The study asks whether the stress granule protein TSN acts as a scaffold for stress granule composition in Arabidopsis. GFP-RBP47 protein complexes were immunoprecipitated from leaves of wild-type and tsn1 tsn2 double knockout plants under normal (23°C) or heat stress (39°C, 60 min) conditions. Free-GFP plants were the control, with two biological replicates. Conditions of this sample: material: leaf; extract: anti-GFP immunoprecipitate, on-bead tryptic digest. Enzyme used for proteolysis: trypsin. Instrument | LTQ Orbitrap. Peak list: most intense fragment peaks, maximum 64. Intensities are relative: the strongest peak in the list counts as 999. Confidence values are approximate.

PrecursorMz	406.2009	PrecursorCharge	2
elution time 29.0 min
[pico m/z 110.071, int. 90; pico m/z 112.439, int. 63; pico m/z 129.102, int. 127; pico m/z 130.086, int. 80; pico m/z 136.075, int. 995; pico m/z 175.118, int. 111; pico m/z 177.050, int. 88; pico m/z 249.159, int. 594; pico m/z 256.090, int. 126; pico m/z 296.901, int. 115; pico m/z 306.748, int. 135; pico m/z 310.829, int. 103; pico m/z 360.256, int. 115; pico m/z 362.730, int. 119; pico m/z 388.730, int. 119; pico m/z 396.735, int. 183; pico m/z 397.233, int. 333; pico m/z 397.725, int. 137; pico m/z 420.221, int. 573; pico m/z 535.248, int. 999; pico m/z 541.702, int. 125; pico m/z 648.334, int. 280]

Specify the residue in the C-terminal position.
Residue: arginine (R).

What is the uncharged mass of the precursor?
810.387 Da, from (m/z − 1.00728) × 2.

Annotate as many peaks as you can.
y1 +R = 175.118, y4 +ASS = 420.221, y5 +D = 535.248, y6 +I = 648.334, a2 = 249.159, Y immonium = 136.075

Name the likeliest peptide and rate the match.
1. YIDASSR | 0.95

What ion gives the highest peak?
That peak, m/z 535.248, is y5: the last 5 residues (DASSR), charge 1+.

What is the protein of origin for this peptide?
Pescadillo homolog (PES, Q9LYK7), residues 266 to 272; the same sequence is also encoded elsewhere (other genes: 2).

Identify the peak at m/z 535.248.
The identity of the m/z 535.248 peak is y5: the last 5 residues (DASSR), charge 1+.